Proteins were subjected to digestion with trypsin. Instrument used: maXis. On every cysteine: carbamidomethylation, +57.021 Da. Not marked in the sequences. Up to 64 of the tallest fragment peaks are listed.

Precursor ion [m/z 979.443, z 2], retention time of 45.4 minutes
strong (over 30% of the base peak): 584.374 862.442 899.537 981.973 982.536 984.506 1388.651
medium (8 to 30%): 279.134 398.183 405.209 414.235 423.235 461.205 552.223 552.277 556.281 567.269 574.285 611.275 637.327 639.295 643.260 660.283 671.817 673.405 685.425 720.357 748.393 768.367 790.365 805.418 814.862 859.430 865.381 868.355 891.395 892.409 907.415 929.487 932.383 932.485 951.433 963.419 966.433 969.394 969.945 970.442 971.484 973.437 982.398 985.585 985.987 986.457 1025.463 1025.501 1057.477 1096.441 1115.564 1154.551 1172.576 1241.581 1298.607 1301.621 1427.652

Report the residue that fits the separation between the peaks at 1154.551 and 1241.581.
The spacing comes out at 87.030. That corresponds to serine (S), residue mass 87.032.

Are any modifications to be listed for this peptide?
No modifications to list.

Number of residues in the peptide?
The peptide is 18 residues long.

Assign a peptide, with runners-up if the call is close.
1) DLTSNEGSEYGGPVEFTR - near certain

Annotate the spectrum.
{"y3": 423.235, "y4": 552.277, "y6": 748.393, "y7": 805.418, "y8": 862.442, "y9": 1025.501, "y10": 1154.551, "y11": 1241.581, "y12": 1298.607, "y13": 1427.652, "y15++": 814.862, "y16++": 865.381, "b6": 660.283, "b10": 1096.441, "b6-NH3": 643.260, "parent-H2O++": 970.442, "internal PVEFT": 574.285}

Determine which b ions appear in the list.
b6 and b10.

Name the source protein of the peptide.
Kinesin-like protein KIN-14M (KIN14M, P46864), residues 19 to 36.

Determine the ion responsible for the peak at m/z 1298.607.
The m/z 1298.607 peak is y12, meaning the last 12 residues (GSEYGGPVEFTR), charge 1+.